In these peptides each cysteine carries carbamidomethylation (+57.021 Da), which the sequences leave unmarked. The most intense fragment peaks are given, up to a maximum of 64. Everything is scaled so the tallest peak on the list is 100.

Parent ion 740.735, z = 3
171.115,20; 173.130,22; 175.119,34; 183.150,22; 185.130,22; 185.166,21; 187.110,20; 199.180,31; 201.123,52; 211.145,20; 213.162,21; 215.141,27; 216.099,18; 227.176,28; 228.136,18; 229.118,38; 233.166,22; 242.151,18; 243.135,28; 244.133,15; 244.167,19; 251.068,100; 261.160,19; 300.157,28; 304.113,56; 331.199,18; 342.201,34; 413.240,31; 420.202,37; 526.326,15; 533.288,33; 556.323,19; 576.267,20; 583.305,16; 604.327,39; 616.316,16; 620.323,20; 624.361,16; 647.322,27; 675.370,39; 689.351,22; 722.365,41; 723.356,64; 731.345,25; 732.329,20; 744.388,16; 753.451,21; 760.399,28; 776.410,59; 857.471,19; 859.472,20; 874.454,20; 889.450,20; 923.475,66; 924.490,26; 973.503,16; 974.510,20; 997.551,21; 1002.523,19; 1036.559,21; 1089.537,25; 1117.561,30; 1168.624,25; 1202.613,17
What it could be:
1. IDLALQVASQELFTAAIGGM(+15.99)R (probable)
Modifications: oxidation on M20
Chemical formula: C97H162N26O31S
Calculated monoisotopic mass: 2219.1620 Da
Explained intensity: 16%
Bonds covered: 8 of 20
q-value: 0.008
Neutral mass: 2219.183 Da
Peaks accounted for: 175.119 = y1 +R, 620.323 = y6, 229.118 = b2 +ID, 342.201 = b3 +L, 413.240 = b4 +A, 526.326 = b5 +L, 753.451 = b7 +QV, 1168.624 = b11, 556.323 = y6-CH4SO, 201.123 = a2

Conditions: Origin (species): Pocillopora acuta. Conditions of this sample: material: whole larvae (pool of 10); time: planula larva. Enzyme: trypsin. Instrument used: Q Exactive HF. Fragmentation used: HCD.